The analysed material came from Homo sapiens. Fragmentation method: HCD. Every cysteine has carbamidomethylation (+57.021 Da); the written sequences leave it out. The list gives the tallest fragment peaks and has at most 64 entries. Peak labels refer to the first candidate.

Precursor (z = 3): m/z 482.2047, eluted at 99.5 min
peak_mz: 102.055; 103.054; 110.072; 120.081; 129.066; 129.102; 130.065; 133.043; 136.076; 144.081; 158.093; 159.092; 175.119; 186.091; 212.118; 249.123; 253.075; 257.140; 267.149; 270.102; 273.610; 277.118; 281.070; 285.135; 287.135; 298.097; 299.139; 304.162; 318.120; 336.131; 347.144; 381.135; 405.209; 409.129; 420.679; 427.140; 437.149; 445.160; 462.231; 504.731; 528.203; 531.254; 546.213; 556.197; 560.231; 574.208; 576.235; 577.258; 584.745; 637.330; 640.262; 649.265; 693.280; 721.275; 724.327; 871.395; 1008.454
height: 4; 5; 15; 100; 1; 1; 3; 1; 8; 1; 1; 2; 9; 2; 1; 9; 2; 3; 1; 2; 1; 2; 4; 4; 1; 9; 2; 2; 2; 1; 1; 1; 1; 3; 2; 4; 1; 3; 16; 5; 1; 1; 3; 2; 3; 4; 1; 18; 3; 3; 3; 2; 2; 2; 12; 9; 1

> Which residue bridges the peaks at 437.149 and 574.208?
The interval measures 137.059 and matches histidine (H), residue mass 137.059.

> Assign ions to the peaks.
y1 175.119
y2 304.162
y3 405.209
y4 462.231
y5 577.258
y6 724.327
y7 871.395
y8 1008.454
y8++ 504.731
y9++ 584.745
y10++ 649.265
b2 277.118
b3 437.149
b4 574.208
b5 721.275
y1-NH3 158.093
y2-NH3 287.135
y5-NH3 560.231
y9-NH3++ 576.235
y10-H2O++ 640.262
b4-H2O 556.197
a2 249.123
a4 546.213
a5 693.280
int. HF-CO 257.140
int. CH-CO 270.102
int. HF 285.135
int. CH 298.097
int. ECH-H2O 409.129
int. ECH 427.140
imm. E 102.055
imm. H 110.072
imm. F 120.081
imm. C(cam) 133.043

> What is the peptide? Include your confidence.
FECHFFN(deam)GTER
Est. probability: 99%

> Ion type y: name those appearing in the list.
y1, y2, y3, y4, y5, y6, y7, y8, y9 and y10.